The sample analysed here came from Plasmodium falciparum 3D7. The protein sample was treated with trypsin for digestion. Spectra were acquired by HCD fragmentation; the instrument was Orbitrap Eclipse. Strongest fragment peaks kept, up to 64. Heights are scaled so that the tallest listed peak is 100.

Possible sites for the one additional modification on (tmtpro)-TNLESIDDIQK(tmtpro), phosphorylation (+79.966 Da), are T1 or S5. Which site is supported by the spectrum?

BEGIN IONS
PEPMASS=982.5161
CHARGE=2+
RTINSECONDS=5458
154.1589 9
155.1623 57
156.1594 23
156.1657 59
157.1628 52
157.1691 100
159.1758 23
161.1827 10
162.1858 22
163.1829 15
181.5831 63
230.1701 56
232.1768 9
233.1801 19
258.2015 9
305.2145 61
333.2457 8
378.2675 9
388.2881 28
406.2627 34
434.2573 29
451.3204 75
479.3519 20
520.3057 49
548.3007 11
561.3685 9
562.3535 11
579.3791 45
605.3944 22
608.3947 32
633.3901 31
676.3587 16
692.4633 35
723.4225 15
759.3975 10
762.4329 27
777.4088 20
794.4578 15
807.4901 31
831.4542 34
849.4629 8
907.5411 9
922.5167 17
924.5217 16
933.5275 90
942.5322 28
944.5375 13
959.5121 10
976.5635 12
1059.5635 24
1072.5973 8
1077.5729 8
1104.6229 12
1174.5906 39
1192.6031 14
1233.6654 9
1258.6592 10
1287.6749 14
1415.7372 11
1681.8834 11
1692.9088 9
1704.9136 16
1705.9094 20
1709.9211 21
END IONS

The modified residue is S5: (tmtpro)-TNLES(ph)IDDIQK(tmtpro). S5, not T1, is consistent with b1 at 406.2627, b2 at 520.3057 and b3 at 633.3901.

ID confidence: 99%
Explained peaks: 933.5275 (p-H3PO4^2); 451.3204 (y1); 305.2145 (tag ion); 520.3057 (b2); 579.3791 (y2); 1174.5906 (b8-H3PO4); 692.4633 (y3); 406.2627 (b1); 831.4542 (b5-H3PO4); 807.4901 (y4); 633.3901 (b3); 762.4329 (b4); 1059.5635 (b7-H3PO4); 605.3944 (a3); 922.5167 (y5); 1287.6749 (b9-H3PO4); 944.5375 (b6-H3PO4); 1104.6229 (y7-H3PO4); 1415.7372 (b10-H3PO4); 562.3535 (y2-NH3); 561.3685 (y2-H2O); 1233.6654 (y8-H3PO4); 378.2675 (a1)